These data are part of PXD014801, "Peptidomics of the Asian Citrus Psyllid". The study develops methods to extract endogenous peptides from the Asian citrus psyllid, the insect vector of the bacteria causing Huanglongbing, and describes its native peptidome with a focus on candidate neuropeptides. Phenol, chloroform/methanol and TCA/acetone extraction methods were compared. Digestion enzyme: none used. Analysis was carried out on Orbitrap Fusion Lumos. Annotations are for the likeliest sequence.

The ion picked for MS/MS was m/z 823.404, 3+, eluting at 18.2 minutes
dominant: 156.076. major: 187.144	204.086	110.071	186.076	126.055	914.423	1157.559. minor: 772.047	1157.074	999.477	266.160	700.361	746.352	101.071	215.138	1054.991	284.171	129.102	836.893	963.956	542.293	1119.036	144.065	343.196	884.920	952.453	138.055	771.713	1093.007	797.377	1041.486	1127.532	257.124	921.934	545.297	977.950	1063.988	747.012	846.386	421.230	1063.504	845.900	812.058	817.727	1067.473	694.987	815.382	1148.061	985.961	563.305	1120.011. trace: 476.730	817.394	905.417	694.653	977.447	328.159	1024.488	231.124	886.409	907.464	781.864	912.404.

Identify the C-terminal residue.
The residue is histidine (H).

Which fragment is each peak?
[(101.071, "immonium Q"), (110.071, "immonium H"), (156.076, "y1"), (187.144, "a2"), (215.138, "b2"), (257.124, "int. QQ"), (266.160, "y2-H2O"), (284.171, "y2"), (328.159, "int. QQA"), (343.196, "b3"), (421.230, "y3"), (476.730, "y8^2"), (542.293, "b5"), (563.305, "y5"), (700.361, "y6"), (797.377, "y7-H2O"), (815.382, "y7"), (817.394, "precursor-H2O^3"), (817.727, "precursor-NH3^3"), (836.893, "y15-H2O^2"), (845.900, "y15^2"), (884.920, "b16^2"), (905.417, "y16-H2O^2"), (907.464, "b8"), (914.423, "y16^2"), (952.453, "y8"), (963.956, "y17^2"), (999.477, "y18^2"), (1024.488, "b19^2"), (1054.991, "y19-NH3^2"), (1063.504, "y19^2"), (1067.473, "y9"), (1093.007, "b20^2"), (1127.532, "y20^2"), (1148.061, "b21-H2O^2"), (1157.074, "b21^2")]

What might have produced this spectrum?
TLQQAVHEATGHKDHDHAAHKH
Match confidence: secure

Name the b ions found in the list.
b2, b3, b5, b8, b16, b19, b20 and b21.

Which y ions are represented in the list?
y1, y2, y3, y5, y6, y7, y8, y9, y15, y16, y17, y18, y19 and y20.